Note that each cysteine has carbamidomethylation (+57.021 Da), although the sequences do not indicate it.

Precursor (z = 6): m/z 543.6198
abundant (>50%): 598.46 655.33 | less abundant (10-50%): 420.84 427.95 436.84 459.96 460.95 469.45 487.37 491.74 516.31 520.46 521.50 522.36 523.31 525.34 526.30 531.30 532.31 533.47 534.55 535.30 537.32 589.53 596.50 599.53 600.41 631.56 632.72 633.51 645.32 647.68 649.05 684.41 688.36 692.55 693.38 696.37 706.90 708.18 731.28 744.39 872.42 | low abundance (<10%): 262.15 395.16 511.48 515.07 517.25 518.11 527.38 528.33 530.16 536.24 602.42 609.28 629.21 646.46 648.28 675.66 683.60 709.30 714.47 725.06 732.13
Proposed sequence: KRPEVTEPEEVASEEKLHKPPVDVGVDSR, probability 0.98
Mods: none
Molecular formula: C140H230N40O49
Calculated monoisotopic mass: 3255.6735 Da
Precursor error: +0.5 ppm
Share of listed intensity explained: 26%
Cleavages seen: 9 of 28
Protein's organism: Mus musculus
Observed mass: 3255.675 Da
Residues whose order the peaks leave open: K1-E4, V5-E7, E14-D27, S28-R29
Fragment ions: [(262.15, "y2"), (602.42, "y16(3+)"), (631.56, "y17(3+)"), (655.33, "y18(3+)"), (731.28, "y20(3+)"), (511.48, "b4"), (420.84, "b7(2+)"), (469.45, "b8(2+)"), (598.46, "b10(2+)")]

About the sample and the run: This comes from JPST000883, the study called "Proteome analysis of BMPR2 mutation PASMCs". Material from Mus musculus was analysed. The sample: material: pulmonary artery smooth muscle cells; genotype: BMPR2 mutant, PERK conditional knockout; treatment: hypoxia. enzyme=trypsin. Acquisition instrument: Orbitrap Fusion ETD. Expect fragment mass errors of up to 0.5 m/z.